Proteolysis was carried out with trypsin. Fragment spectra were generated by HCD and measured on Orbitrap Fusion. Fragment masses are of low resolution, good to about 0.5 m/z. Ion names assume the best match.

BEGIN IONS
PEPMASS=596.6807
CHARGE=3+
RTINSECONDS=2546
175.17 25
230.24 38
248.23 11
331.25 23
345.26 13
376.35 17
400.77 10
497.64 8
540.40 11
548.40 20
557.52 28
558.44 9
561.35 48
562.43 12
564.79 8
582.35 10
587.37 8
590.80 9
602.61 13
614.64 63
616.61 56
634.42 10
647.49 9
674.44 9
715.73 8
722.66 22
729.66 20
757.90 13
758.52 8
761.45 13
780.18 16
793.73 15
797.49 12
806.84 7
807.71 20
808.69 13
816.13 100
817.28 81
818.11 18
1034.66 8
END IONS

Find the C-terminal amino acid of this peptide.
R, that is, arginine.

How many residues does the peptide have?
12 amino acid residues.

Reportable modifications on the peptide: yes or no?
Yes, as follows: a TMT 6/10/11-plex tag on the N-terminus and a TMT 6/10/11-plex tag on K7.

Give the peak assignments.
y1+ +R (175.17) | y3+ +GV (331.25) | y9++ (614.64) | y11++ +TD (722.66) | b1+ +[TMT6plex]-D (345.26) | b3+ +TD (561.35) | b4+ +I (674.44) | b5+ +S (761.45) | b7++ +IK[TMT6plex] (616.61) | b9++ +PE (729.66) | b10++ +G (757.90) | b11++ +V (807.71) | y5-NH3+ (540.40) | precursor-H2O+++ (590.80) | b3+ isotope (562.43)

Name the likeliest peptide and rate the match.
* [TMT6plex]-DTDISIK[TMT6plex]PEGVR | 0.99

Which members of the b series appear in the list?
b1, b3, b4, b5, b7, b9, b10 and b11.

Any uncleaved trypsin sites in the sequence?
The peptide contains none.

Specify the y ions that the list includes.
y1, y3, y9 and y11.

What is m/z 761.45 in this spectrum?
You are looking at b5+ at m/z 761.45, which corresponds to the first 5 residues (DTDIS), charge 1+.